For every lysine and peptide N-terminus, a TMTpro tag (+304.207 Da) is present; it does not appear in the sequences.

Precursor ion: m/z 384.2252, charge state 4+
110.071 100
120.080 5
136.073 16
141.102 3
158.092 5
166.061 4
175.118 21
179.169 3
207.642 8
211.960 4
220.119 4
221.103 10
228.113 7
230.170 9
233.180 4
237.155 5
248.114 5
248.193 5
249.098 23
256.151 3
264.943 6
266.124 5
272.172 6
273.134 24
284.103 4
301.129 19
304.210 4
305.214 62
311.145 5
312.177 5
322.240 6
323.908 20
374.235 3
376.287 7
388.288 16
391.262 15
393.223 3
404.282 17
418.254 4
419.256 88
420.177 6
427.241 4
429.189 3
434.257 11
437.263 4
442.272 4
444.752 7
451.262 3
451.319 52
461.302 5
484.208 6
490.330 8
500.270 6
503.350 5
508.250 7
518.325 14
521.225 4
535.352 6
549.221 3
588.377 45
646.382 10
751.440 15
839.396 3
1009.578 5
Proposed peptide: NVQHYHK
Confidence in the match: firm
Modified residues: only the fixed ones
Monoisotopic mass: 1532.8709 Da
Mass error: +0.5 ppm
Matched intensity: 59%
Protein: Peptidoglycan recognition protein 1 (Pglyrp1, O88593)
Protein's organism: Mus musculus
Precursor neutral mass: 1532.872 Da
Residues the ladder does not order: none
Annotation: y1 (451.319) | y2 (588.377) | y3 (751.440) | y4(2+) (444.752) | b1 (419.256) | b2 (518.325) | b3 (646.382) | y5-17(2+) (500.270) | a1 (391.262) | a2 (490.330) | int(QH) (266.124) | int(HY-28) (273.134) | int(HY) (301.129) | int(QHY) (429.189) | Imm-H (110.071) | tag ion (305.214)

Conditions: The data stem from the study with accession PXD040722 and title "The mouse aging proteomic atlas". Taxon: Mus musculus. Experimental condition: strain: C57BL/6J; genotype: wild type; mixed in run: ages 6, 15, 24 and 30 months. The sample was digested using trypsin. MS/MS acquired on Orbitrap Fusion Lumos.